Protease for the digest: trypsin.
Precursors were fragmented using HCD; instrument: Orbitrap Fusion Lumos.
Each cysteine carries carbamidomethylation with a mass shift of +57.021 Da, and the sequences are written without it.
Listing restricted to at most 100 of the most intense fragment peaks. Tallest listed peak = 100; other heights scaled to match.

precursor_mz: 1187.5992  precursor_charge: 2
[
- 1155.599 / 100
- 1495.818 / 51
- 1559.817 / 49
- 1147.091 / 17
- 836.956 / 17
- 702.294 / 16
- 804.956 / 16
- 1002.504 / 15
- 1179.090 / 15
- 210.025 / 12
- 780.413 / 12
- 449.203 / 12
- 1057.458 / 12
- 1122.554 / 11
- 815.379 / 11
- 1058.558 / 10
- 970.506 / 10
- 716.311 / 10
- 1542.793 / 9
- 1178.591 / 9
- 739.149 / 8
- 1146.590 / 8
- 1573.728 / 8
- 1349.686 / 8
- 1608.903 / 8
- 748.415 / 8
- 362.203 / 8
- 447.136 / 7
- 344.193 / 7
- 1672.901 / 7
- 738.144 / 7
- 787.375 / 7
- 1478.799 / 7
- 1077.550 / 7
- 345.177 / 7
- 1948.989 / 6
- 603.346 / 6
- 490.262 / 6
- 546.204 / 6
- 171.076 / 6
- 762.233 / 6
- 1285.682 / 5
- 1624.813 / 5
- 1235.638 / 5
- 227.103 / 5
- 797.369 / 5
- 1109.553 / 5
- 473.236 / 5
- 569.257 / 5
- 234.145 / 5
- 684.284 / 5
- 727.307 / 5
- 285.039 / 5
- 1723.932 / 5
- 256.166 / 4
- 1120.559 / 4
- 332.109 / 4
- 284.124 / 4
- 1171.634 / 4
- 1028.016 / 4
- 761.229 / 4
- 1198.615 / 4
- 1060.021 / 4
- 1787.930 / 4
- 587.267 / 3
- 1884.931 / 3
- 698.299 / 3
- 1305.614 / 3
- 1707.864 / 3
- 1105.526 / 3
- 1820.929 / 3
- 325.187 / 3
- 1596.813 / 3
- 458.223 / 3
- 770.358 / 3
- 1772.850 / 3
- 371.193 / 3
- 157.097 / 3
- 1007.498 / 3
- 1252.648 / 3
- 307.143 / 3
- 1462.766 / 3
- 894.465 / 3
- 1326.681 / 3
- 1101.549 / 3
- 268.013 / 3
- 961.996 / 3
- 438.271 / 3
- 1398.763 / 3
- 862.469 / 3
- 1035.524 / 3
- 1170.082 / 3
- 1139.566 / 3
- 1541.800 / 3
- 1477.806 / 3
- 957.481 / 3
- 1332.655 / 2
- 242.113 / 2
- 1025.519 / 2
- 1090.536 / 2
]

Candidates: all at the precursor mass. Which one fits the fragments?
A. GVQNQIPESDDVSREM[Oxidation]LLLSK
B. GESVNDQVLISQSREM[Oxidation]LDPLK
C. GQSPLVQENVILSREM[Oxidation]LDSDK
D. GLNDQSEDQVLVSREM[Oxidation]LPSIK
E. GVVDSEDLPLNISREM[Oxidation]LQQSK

Answer: E
Compare the matched b and y ions: 3 for A, 0 for B, 0 for C, 0 for D and 30 for E.

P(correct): 0.99
Annotated peaks: {"y2": 234.145, "y3": 362.203, "y4": 490.262, "y5": 603.346, "y8": 1035.524, "y9": 1122.554, "y10": 1235.638, "y11": 1349.686, "y12": 1462.766, "y13": 1559.817, "y13^2": 780.413, "y14": 1672.901, "y14^2": 836.956, "y15": 1787.930, "y15^2": 894.465, "y17^2": 1002.504, "y18^2": 1060.021, "y19^2": 1109.553, "b2": 157.097, "b3": 256.166, "b4": 371.193, "b5": 458.223, "b6": 587.267, "b7": 702.294, "b8": 815.379, "b10": 1025.519, "b11": 1139.566, "b12": 1252.648, "b15": 1624.813, "b17": 1884.931, "y3-H2O": 344.193, "y3-NH3": 345.177, "y4-NH3": 473.236, "y9-CH4SO": 1058.558, "y9-NH3": 1105.526, "y10-CH4SO": 1171.634, "y11-CH4SO": 1285.682, "y11-NH3": 1332.655, "y12-CH4SO": 1398.763, "y13-CH4SO": 1495.818, "y13-H2O": 1541.800, "y13-NH3": 1542.793, "y13-CH4SO^2": 748.415, "y14-CH4SO": 1608.903, "y14-CH4SO^2": 804.956, "y15-CH4SO": 1723.932, "y15-CH4SO^2": 862.469, "y17-CH4SO^2": 970.506, "y18-CH4SO^2": 1028.016, "y19-CH4SO^2": 1077.550, "b6-H2O": 569.257, "b7-H2O": 684.284, "b8-H2O": 797.369, "b10-H2O": 1007.498, "b16-CH4SO": 1707.864, "b17-CH4SO": 1820.929, "b18-CH4SO": 1948.989, "a15": 1596.813, "prec-CH4SO^2": 1155.599, "prec-H2O^2": 1178.591, "prec-NH3^2": 1179.090, "int. PLN": 325.187, "int. DSE": 332.109, "int. LPLN": 438.271, "int. DSED": 447.136}